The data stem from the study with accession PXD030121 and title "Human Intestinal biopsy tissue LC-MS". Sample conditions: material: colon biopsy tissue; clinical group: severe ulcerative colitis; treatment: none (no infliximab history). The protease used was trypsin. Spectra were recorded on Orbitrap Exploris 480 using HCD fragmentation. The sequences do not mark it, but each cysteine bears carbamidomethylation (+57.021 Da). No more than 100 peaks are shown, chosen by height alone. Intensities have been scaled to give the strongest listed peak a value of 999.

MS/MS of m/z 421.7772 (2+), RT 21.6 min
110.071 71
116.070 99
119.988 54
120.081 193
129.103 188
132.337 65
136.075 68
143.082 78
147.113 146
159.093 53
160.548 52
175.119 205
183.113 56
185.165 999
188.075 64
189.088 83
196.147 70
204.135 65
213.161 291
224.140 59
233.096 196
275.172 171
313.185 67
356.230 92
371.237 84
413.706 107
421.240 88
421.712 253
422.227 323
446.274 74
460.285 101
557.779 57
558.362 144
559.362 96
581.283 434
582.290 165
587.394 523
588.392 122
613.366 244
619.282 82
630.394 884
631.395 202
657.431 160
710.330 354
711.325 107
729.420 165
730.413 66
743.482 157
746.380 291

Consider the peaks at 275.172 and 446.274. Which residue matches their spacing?
Gap: 171.102 | Match: lysine (K) with carbamylation | Residue mass: 171.101

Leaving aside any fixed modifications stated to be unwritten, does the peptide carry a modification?
Modified: yes (carbamylation on K5).

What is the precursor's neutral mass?
841.540 Da, calculated as (m/z − 1.00728) × 2.

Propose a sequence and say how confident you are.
{"VIALK(+43.01)AGK": "90%"}

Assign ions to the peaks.
| m/z | ion |
|---|---|
| 147.113 | y1 +K |
| 204.135 | y2 +G |
| 275.172 | y3 +A |
| 446.274 | y4 +K(+43.01) |
| 630.394 | y6 +AL |
| 743.482 | y7 +I |
| 213.161 | b2 +VI |
| 129.103 | y1-H2O |
| 613.366 | y6-NH3 |
| 185.165 | a2 |
| 356.230 | internal-ALK(+43.01) |
| 631.395 | y6 iso1 |

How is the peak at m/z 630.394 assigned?
The m/z 630.394 peak is y6, meaning the last 6 residues (ALKAGK), charge 1+.

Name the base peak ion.
The ion observed at m/z 185.165 is a2. It represents the first 2 residues (VI), charge 1+, minus CO.